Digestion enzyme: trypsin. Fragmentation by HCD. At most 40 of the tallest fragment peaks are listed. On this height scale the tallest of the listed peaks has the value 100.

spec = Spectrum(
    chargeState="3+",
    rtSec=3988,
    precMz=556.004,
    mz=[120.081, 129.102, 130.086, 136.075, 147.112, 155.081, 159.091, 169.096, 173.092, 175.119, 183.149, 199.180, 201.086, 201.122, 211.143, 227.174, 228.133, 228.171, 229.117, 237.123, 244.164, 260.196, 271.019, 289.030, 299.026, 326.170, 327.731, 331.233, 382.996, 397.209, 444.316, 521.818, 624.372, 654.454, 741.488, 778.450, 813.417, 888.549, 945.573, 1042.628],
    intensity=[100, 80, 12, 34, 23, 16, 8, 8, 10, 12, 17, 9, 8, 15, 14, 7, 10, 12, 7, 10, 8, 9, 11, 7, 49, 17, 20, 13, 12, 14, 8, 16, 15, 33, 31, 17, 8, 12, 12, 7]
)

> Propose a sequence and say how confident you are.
{"VKAPLDPGFSPLILAK": "high"}

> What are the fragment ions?
120.081 -> Imm-F, 129.102 -> y1-H2O, 130.086 -> y1-NH3, 147.112 -> y1, 155.081 -> internal-PG, 169.096 -> internal-AP, 199.180 -> internal-LI-CO, 201.122 -> y2-NH3, 211.143 -> b2-NH3, 227.174 -> internal-LI, 228.171 -> b2, 229.117 -> internal-LD, 326.170 -> internal-PLD, 327.731 -> y6(2+), 331.233 -> y3, 397.209 -> internal-APLD, 444.316 -> y4, 521.818 -> y10(2+), 624.372 -> b6, 654.454 -> y6, 741.488 -> y7, 778.450 -> b8, 888.549 -> y8, 945.573 -> y9, 1042.628 -> y10

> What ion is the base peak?
The ion at m/z 120.081 is Imm-F, corresponding to the immonium ion of phenylalanine.